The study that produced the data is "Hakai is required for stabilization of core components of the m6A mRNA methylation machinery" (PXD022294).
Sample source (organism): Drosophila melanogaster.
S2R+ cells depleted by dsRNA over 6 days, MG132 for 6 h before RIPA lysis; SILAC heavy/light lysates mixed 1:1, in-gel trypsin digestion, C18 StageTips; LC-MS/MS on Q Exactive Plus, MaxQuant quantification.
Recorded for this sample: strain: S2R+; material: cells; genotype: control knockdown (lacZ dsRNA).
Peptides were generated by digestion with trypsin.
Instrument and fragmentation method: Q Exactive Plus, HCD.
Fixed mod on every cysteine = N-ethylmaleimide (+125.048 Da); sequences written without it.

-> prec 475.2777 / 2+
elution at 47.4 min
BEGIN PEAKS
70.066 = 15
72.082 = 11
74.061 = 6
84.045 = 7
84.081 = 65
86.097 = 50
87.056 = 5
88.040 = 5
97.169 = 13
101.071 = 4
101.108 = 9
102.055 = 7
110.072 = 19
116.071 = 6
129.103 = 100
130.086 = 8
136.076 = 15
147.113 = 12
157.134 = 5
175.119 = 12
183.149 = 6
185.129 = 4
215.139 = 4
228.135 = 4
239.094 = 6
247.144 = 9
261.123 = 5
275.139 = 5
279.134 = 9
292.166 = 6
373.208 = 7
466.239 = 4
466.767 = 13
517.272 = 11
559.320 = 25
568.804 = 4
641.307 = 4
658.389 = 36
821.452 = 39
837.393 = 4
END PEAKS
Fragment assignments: 175.119: y1 +R; 559.320: y5; 658.389: y6 +V; 821.452: y7 +Y; 292.166: b2 +KY; 228.135: y4-17(2+); 275.139: b2-17; 101.108: a1; 466.767: parent-17(2+); 70.066: P immonium; 72.082: V immonium; 84.081: K-17 immonium; 86.097: L/I immonium; 136.076: Y immonium
What it could be:
  KYVSSPLR - near certain
Formula: C43H72N12O12
Theoretical neutral mass: 948.5393 Da
Error: +1.7 ppm
Intensity explained: 53%
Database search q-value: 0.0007
Source protein: Tripeptidyl-peptidase 2 (TppII, Q9V6K1)
Organism: Drosophila melanogaster
Measured neutral mass: 948.541 Da
Stretches of unproven order: S4-L7